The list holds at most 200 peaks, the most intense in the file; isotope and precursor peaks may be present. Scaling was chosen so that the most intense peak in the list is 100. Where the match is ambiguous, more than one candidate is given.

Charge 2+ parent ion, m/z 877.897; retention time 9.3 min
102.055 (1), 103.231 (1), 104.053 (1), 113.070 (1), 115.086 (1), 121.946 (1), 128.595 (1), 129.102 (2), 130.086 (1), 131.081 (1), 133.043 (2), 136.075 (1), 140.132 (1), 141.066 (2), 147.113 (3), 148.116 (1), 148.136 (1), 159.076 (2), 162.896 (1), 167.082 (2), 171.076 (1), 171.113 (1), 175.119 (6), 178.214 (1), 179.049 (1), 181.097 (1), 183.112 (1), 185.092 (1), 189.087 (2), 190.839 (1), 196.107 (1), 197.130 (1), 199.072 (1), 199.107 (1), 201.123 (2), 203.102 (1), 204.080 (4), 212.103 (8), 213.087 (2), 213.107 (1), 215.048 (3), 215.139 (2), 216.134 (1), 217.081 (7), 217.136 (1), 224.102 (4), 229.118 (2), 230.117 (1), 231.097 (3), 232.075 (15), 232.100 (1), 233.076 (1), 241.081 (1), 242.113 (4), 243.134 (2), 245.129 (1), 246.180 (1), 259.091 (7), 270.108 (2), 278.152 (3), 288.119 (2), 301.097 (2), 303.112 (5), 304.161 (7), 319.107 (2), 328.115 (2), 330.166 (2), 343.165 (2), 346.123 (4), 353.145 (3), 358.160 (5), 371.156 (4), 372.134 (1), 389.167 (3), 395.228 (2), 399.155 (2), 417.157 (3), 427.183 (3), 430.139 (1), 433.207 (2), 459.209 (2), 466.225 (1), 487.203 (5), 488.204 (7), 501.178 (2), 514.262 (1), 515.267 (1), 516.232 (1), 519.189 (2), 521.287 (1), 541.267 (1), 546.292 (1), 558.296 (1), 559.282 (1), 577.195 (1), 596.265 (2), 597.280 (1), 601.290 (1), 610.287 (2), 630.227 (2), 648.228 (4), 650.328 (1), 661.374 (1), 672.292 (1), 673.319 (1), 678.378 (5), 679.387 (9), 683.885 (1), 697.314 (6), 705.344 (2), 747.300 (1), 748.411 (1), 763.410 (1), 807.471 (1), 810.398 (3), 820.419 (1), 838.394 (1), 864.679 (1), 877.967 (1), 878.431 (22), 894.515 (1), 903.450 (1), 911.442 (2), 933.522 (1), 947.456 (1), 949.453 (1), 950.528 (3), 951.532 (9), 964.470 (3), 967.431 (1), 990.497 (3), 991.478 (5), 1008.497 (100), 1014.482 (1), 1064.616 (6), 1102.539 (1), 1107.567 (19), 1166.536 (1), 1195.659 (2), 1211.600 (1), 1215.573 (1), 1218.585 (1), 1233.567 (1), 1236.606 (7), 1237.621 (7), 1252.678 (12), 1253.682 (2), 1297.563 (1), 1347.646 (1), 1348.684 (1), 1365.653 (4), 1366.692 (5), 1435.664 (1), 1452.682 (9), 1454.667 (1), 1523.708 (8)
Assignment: AC(+57.02)ASEEVPTLTYEER
Match confidence: firm, 99%
Mods: carbamidomethylation on C2; Elemental formula: C73H115N19O29S; Calculated monoisotopic mass: 1753.7829 Da; Intensity explained: 56%; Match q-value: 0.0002; Precursor neutral mass: 1753.779 Da
Assigned peaks:
102.055	E immonium
131.081	int. AS-CO
133.043	C(cam) immonium
136.075	Y immonium
141.066	int. AS-H2O
159.076	int. AS
171.113	int. PT-CO
175.119	y(1)
181.097	int. PT-H2O
189.087	int. SE-CO
197.130	int. VP
199.072	int. SE-H2O
199.107	int. PT
201.123	int. EV-CO
204.080	a(2)
215.139	int. TL
217.081	int. SE
229.118	int. EV
231.097	int. EE-CO
232.075	b(2)
232.100	int. EE-CO 13C
233.076	b(2) 13C
241.081	int. EE-H2O
259.091	int. EE
270.108	int. ASE-H2O
288.119	int. ASE
301.097	int. C(+57.02)AS-H2O
303.112	b(3)
304.161	y(2)
319.107	int. C(+57.02)AS
328.115	int. SEE-H2O
346.123	int. SEE
358.160	int. EEV
372.134	b(4)-H2O
433.207	y(3)
501.178	b(5)-H2O
519.189	b(5)
596.265	y(4)
648.228	b(6)
697.314	y(5)
705.344	int. PTLTYE
747.300	b(7)
810.398	y(6)
911.442	y(7)
991.478	y(8)-NH3
1008.497	y(8)
1107.567	y(9)
1236.606	y(10)
1347.646	y(11)-H2O
1365.653	y(11)
1435.664	y(12)-NH3
1452.682	y(12)
1523.708	y(13)

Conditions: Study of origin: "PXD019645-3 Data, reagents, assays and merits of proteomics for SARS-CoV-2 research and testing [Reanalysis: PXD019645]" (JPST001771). The sample: material: cells. Proteins were digested with trypsin. MS/MS acquired on Orbitrap Fusion Lumos.